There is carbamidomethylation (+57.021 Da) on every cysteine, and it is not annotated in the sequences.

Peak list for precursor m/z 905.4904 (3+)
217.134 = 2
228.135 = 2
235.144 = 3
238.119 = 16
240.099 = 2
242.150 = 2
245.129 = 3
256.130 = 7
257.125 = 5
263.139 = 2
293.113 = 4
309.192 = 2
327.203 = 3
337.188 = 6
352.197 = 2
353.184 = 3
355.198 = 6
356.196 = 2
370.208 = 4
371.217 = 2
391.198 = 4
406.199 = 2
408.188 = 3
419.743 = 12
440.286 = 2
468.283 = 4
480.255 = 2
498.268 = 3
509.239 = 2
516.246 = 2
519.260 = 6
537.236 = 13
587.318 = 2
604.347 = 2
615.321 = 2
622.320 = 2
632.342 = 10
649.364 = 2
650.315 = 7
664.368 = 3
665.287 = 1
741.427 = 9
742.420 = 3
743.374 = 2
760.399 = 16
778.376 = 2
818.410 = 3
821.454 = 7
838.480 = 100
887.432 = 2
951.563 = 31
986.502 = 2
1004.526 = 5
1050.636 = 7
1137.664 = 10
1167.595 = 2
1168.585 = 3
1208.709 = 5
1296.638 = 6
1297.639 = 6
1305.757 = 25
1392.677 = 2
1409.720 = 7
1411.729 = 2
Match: YVQQLQPFYELPASVLPPNLLER
Confidence: confident
Modified residues: none
Elemental formula: C128H196N30O35
Theoretical neutral mass: 2713.4479 Da
Mass error: +0.5 ppm
Share of listed intensity explained: 87%
Backbone bonds with an ion: 15 of 22
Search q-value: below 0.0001
Protein: PCI domain-containing protein (FUG_LOCUS562620, A0A2H3GPT9)
Location: 78-100
Species: Gibberella zeae
Fragment ions: 838.480 y7, 951.563 y8, 1305.757 y12, 760.399 b6, 238.119 internal PAS-H2O, 537.236 internal PFYE, 419.743 y7^2+, 1137.664 y10, 632.342 b5, 741.427 y6, 650.315 internal PFYEL, 1050.636 y9, 1409.720 b11, 821.454 y7-NH3, 256.130 internal PAS, 1297.639 b10 13C, 1296.638 b10, 519.260 b4, 355.198 internal PASV, 1208.709 y11, 1004.526 b8, 257.125 internal QQ, 468.283 internal PASVL, 391.198 b3, 370.208 internal QQL, 293.113 internal YE, 245.129 b2-H2O, 235.144 a2, 664.368 internal PPNLLE, 498.268 internal QQLQ, 743.374 b6-NH3, 263.139 b2, 356.196 internal VQQ, 986.502 b8-H2O, 1392.677 b11-NH3, 406.199 internal YEL, 604.347 a5, 1167.595 b9, 615.321 b5-NH3, 228.135 internal VQ, 242.150 internal QL, 371.217 y6^2+

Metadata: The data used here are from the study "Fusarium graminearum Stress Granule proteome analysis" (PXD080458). The sample was taken from Fusarium graminearum. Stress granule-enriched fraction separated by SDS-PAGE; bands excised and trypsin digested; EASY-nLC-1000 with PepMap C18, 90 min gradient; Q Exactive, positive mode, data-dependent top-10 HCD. Protease used: trypsin. Instrument for these spectra: Q Exactive.